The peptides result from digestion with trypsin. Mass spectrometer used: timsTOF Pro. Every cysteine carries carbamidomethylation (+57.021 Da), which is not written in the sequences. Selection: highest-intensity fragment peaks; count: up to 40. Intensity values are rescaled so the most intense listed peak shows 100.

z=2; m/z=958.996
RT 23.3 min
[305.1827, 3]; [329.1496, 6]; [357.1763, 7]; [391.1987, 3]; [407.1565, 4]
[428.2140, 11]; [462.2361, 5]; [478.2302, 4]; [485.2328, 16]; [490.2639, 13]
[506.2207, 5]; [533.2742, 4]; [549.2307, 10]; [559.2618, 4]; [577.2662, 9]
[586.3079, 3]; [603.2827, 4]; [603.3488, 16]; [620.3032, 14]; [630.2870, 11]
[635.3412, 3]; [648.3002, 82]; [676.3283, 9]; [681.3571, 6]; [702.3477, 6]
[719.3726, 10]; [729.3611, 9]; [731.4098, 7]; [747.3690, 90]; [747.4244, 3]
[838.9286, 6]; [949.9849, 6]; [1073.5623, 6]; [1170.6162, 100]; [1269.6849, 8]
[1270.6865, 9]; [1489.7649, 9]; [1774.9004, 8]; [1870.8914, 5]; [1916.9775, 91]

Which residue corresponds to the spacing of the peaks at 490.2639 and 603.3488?
It works out to 113.0849, which fits leucine or isoleucine (L/I) (residue mass 113.0841).

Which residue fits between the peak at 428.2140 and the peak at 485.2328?
Observed 57.0188, residue mass 57.0215, matched to glycine (G).

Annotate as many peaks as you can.
305.18 -> y3, 357.18 -> b4, 391.20 -> internal AGYV, 407.16 -> internal DAGY, 428.21 -> b5, 485.23 -> b6, 490.26 -> y5, 603.35 -> y6, 620.30 -> a7, 630.29 -> b7-H2O, 635.34 -> y12++, 648.30 -> b7, 681.36 -> internal PNDLQI, 719.37 -> a8, 729.36 -> b8-H2O, 731.41 -> y7, 747.37 -> b8, 949.98 -> precursor-H2O++, 1073.56 -> y10, 1170.62 -> y11, 1269.68 -> y12, 1270.69 -> y12 isotope, 1489.76 -> y14, 1774.90 -> y17, 1916.98 -> precursor

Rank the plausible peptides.
AAVDAGYVPNDLQIGQTGK
How sure: almost certain

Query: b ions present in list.
b4, b5, b6, b7 and b8.